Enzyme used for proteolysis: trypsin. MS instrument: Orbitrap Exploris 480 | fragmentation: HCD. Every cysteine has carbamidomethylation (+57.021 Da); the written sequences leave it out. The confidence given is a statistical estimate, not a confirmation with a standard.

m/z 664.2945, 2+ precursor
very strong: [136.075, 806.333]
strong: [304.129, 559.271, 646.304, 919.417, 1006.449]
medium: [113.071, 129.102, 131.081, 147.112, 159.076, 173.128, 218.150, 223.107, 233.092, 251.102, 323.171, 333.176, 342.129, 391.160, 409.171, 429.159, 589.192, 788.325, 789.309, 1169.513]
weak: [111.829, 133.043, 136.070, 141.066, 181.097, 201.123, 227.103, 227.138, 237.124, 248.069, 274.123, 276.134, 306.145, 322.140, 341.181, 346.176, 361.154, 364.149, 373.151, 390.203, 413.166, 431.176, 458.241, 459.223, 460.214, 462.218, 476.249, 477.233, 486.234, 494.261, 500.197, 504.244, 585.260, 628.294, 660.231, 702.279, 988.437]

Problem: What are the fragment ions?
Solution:
y1-H2O 129.102
a2 131.081
Imm-C(cam) 133.043
Imm-Y 136.075
b2-H2O 141.066
y1 147.112
b2 159.076
y2-NH3 201.123
y2 218.150
int YS-CO 223.107
int PE 227.103
int YS-H2O 233.092
int CS 248.069
int YS 251.102
int LC 274.123
b3-H2O 304.129
b3 322.140
y3 333.176
int PED 342.129
int SLC 361.154
b4-H2O 391.160
b4 409.171
int PEDA 413.166
int SPED 429.159
y8++ 460.214
y4 462.218
b5-H2O 504.244
y5 559.271
y10++ 585.260
y6-H2O 628.294
y6 646.304
y7-H2O 788.325
y7-NH3 789.309
y7 806.333
y8 919.417
y9-H2O 988.437
y9 1006.449
y10 1169.513

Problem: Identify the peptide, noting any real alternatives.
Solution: {"GTYSLCSPEDAK": 0.99}

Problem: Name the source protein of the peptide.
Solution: Acidic endochitinase (LOC547449, I1NH02, Glycine max), residues 110 to 121; it is shared, with other genes numbering 2.

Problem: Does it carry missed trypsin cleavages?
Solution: The peptide contains none.